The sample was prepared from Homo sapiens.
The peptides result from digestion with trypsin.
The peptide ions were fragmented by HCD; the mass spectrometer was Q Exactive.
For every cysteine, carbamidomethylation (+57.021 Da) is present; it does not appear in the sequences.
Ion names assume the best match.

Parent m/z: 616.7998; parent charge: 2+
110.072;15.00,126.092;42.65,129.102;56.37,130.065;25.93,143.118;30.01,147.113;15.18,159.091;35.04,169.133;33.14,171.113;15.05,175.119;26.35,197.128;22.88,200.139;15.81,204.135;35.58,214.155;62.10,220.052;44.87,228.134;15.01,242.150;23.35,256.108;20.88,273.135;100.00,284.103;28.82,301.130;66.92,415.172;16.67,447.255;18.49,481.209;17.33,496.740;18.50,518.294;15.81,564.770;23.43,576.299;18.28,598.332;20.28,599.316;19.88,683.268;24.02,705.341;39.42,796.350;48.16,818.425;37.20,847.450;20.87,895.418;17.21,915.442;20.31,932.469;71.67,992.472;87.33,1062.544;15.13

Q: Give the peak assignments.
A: 147.11 y1 +K; 204.14 y2 +G; 447.26 y4 +KD; 576.30 y5 +E; 705.34 y6 +E; 818.43 y7 +I; 932.47 y8 +N; 301.13 b2 +NW; 415.17 b3 +N; 129.10 y1-H2O; 915.44 y8-NH3; 284.10 b2-NH3; 273.14 a2; 159.09 Imm-W

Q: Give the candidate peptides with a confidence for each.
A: NWNIEEKDGK
Probability correct: 99%